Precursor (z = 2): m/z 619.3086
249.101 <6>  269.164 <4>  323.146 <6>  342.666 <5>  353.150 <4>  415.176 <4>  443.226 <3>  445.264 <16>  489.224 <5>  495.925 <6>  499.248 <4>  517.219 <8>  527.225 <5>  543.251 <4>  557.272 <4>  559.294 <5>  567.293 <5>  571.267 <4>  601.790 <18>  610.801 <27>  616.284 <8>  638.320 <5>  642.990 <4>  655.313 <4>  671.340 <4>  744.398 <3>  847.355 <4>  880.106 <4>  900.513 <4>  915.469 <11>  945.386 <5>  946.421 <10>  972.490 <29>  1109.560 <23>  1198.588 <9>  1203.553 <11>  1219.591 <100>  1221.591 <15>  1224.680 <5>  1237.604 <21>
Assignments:
* 915.469 = y8
* 972.490 = y9 +G
* 1109.560 = y10 +H
* 323.146 = b3 +QHG
* 249.101 = b2-NH3
* 517.219 = b5-NH3
* 616.284 = b6-NH3
* 847.355 = b8-NH3
* 946.421 = b9-NH3
* 610.801 = prec-NH3(2+)
* 1237.604 = prec
First choice: QHGPNVC(+57.02)AVQK 0.90
Modifications: carbamidomethylation on C7
Theoretical neutral mass: 1236.6033 Da
Mass error: -0.6 ppm
Share of listed intensity explained: 36%
Backbone bonds with an ion: 3 of 10
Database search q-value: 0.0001
Species: Homo sapiens
Observed mass: 1236.603 Da
Residues the ladder does not order: P4-K11

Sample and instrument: The sample material stems from Homo sapiens. Proteins were subjected to digestion with trypsin. Analysis was carried out on maXis.